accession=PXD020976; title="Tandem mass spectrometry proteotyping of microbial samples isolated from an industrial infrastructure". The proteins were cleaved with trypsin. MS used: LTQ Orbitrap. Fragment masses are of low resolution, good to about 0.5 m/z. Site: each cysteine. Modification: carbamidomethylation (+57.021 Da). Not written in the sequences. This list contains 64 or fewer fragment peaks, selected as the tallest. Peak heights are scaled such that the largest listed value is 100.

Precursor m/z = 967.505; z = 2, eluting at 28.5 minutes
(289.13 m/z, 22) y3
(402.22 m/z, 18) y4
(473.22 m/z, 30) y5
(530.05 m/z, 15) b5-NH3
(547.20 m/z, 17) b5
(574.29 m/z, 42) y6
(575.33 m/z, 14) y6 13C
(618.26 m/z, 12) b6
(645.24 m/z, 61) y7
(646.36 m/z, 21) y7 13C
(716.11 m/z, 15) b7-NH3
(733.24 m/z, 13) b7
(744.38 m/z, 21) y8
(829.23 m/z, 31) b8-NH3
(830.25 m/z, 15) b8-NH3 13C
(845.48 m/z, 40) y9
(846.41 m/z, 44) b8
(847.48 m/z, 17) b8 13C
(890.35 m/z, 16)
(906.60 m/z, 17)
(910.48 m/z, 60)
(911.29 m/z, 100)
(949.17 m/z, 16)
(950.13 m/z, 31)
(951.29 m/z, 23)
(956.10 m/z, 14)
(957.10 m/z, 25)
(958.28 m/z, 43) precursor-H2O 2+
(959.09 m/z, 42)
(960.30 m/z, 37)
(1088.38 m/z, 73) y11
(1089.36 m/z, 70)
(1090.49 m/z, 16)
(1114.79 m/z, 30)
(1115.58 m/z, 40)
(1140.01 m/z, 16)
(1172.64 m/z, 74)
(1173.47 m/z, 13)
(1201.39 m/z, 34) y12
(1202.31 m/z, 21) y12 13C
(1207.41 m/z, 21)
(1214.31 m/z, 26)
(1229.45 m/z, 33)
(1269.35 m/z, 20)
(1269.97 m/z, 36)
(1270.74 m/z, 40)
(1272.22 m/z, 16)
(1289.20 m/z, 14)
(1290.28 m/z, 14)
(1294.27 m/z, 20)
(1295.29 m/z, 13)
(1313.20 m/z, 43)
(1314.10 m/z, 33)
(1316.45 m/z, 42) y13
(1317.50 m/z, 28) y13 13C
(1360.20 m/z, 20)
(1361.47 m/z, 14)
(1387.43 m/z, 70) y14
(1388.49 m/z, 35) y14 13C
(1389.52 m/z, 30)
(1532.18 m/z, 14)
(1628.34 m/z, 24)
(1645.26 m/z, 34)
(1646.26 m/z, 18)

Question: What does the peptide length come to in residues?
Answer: The peptide is 19 residues long.

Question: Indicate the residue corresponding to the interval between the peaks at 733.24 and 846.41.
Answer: Delta = 113.17; match: leucine or isoleucine (L/I) (residue mass 113.08).

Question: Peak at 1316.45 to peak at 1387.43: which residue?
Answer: The observed gap, 70.98, agrees with the residue mass of alanine (A), 71.04.

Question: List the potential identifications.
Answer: YGLNVADIQDTVATAIGGR
Confidence in the match: very strong, 99%

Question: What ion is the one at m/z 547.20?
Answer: mz=547.20; ion=b5; description=the first 5 residues (YGLNV), charge 1+

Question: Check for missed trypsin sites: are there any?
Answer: No.

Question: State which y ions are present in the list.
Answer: y3, y4, y5, y6, y7, y8, y9, y11, y12, y13 and y14.